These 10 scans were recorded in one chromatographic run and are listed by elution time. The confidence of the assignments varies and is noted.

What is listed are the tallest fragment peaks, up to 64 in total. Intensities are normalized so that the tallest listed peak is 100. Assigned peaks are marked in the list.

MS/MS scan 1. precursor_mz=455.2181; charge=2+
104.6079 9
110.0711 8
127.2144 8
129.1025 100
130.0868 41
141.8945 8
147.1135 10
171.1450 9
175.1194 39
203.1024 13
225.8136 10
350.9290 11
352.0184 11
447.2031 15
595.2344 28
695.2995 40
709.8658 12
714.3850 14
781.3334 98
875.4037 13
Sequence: none found

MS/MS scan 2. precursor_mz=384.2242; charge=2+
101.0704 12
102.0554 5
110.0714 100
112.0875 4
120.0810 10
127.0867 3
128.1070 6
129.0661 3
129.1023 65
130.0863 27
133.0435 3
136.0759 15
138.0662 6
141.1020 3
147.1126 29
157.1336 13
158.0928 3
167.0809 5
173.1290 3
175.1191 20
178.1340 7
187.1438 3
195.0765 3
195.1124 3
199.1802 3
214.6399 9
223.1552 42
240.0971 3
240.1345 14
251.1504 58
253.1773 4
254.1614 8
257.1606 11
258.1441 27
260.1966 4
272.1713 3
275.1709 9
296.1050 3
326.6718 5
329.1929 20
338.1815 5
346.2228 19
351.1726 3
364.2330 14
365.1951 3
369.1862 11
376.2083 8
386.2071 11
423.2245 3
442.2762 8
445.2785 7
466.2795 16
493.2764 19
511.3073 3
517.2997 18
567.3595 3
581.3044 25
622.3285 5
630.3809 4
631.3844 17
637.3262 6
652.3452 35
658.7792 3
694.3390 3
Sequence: no reliable match

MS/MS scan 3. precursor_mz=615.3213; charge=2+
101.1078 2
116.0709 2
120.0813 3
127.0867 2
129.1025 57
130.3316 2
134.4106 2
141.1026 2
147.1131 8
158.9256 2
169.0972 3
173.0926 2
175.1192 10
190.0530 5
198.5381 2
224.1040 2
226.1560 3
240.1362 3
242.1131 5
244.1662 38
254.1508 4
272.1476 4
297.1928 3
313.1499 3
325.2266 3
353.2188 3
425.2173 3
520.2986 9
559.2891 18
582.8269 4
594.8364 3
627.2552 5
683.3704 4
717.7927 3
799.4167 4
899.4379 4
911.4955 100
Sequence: no peptide assigned

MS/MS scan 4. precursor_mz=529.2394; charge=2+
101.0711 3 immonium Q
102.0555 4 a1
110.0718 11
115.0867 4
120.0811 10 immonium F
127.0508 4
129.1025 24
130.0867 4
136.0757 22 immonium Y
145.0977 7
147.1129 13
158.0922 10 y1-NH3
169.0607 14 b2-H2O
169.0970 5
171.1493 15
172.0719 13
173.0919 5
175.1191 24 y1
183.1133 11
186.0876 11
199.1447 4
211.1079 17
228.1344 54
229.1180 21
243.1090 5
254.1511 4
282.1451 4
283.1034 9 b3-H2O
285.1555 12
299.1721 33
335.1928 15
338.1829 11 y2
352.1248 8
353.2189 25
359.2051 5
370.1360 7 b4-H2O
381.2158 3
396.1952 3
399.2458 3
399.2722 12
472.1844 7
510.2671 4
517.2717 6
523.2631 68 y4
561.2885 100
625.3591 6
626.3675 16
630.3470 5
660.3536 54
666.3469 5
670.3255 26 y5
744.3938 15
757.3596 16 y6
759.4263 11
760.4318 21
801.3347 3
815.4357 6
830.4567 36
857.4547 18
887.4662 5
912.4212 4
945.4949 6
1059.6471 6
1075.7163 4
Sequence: EGNSFGQYR
Chance of being right: 0.95
Chemical formula: C45H64N14O16; Share of listed intensity explained: 25%; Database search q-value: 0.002
Further peaks fit a co-eluting peptide: LNAVVPESTK, charge 2, m/z 529.30; its peaks: y1 = 147.1129, b2 = 228.1344, b3 = 299.1721, y3 = 335.1928, y5 = 561.2885, y6 = 660.3536, y7 = 759.4263, y8 = 830.4567

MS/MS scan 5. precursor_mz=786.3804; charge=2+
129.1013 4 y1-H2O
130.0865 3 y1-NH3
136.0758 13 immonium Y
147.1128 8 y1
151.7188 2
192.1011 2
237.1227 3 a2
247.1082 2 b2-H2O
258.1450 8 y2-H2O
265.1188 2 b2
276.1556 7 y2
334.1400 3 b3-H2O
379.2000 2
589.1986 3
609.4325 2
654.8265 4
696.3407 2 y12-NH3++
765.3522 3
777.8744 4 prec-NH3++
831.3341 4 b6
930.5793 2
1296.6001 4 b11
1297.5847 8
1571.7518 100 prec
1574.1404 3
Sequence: YTSYC[+57.0215]RPTGPIEK
Chance of being right: 0.90
Chemical formula: C69H106N18O22S; Share of listed intensity explained: 84%; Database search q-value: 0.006

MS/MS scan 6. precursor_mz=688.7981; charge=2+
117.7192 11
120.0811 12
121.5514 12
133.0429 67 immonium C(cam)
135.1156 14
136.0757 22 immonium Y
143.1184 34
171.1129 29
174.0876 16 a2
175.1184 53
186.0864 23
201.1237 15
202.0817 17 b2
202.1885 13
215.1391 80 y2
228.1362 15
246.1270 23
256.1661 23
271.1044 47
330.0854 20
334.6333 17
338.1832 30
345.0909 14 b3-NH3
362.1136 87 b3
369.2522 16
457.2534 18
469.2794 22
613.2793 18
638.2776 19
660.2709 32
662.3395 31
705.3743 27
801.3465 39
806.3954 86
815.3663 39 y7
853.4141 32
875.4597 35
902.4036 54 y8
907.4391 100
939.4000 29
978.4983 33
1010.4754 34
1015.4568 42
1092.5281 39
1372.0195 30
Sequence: NSC[+57.0215]ISGQDHYPV
Chance of being right: 0.90
Chemical formula: C57H85N17O21S; Share of listed intensity explained: 27%; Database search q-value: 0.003

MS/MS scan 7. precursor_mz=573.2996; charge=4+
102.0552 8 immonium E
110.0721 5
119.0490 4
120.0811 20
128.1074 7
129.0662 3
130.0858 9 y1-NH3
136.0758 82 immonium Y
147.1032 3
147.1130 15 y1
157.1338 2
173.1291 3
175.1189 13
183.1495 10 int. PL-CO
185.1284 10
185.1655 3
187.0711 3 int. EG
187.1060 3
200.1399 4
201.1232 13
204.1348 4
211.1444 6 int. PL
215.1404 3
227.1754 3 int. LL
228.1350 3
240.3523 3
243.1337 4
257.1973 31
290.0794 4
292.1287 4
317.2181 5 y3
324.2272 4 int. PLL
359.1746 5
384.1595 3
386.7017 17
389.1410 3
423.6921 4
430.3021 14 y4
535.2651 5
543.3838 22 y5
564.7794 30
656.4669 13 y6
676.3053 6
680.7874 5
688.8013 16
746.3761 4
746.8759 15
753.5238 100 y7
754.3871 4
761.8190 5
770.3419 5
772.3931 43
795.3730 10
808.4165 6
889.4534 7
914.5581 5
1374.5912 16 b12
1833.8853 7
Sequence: DKNTM[+15.9949]KPNNEEGYPLLLGLK
Chance of being right: 0.90
Chemical formula: C100H164N26O33S; Share of listed intensity explained: 47%; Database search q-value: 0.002

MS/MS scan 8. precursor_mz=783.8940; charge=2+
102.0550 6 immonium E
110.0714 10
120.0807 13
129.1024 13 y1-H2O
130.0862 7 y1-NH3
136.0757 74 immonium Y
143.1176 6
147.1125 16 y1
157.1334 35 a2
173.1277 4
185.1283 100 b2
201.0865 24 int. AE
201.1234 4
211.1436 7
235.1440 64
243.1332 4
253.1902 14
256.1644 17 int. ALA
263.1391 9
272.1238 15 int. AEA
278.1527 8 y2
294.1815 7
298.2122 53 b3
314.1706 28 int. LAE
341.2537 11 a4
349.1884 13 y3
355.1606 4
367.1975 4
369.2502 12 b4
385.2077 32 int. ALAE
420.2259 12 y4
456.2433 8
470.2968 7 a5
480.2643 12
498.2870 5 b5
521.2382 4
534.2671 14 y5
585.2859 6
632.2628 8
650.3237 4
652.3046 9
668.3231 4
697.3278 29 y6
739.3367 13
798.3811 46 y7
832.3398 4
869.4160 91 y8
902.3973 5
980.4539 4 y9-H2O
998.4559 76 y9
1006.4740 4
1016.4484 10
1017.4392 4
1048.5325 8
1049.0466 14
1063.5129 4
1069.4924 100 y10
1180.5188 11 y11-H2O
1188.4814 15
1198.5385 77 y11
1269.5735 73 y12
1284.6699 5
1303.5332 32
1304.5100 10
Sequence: LALAEAEATYNAAMK
Chance of being right: 0.99
Chemical formula: C68H111N17O23S; Share of listed intensity explained: 75%; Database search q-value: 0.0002

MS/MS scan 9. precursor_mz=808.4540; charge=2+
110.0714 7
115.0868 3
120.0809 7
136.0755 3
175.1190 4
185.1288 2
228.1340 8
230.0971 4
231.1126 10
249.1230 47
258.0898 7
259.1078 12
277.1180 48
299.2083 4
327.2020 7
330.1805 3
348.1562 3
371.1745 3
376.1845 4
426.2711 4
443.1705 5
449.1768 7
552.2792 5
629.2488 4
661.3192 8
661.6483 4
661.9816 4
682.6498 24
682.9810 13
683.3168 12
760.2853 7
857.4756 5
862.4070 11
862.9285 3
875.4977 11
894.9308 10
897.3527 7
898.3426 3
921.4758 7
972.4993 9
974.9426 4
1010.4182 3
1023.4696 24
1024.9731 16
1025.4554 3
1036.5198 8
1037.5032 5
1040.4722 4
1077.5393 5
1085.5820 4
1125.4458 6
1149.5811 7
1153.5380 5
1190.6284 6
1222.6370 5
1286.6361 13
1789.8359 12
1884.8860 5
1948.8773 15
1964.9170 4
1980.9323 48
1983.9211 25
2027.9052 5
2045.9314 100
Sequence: no reliable match

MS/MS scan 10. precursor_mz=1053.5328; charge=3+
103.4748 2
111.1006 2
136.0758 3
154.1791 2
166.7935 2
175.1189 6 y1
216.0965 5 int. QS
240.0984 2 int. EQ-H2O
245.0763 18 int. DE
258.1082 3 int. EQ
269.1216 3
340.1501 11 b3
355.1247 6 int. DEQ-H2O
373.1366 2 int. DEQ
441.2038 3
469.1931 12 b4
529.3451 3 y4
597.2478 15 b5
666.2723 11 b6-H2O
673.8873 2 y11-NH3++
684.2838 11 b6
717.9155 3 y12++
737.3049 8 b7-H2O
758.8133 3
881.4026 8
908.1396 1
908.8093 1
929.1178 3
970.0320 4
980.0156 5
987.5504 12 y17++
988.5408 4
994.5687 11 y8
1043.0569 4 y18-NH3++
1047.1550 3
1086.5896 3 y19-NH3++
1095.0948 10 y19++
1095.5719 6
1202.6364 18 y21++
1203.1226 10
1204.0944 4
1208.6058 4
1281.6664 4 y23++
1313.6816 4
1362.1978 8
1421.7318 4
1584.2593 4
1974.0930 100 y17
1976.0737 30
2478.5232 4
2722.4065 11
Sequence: [-17.0265]-QLDEQSASQSQPQSQVAQQIQSHLQLLR
Chance of being right: 0.90
Chemical formula: C132H216N42O48; Share of listed intensity explained: 67%; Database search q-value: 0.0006

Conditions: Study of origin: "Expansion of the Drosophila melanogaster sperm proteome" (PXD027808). The sample is from Drosophila melanogaster. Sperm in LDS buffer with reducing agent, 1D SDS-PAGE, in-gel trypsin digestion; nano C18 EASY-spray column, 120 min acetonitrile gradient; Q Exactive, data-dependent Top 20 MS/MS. The peptides result from digestion with trypsin. MS used: Q Exactive.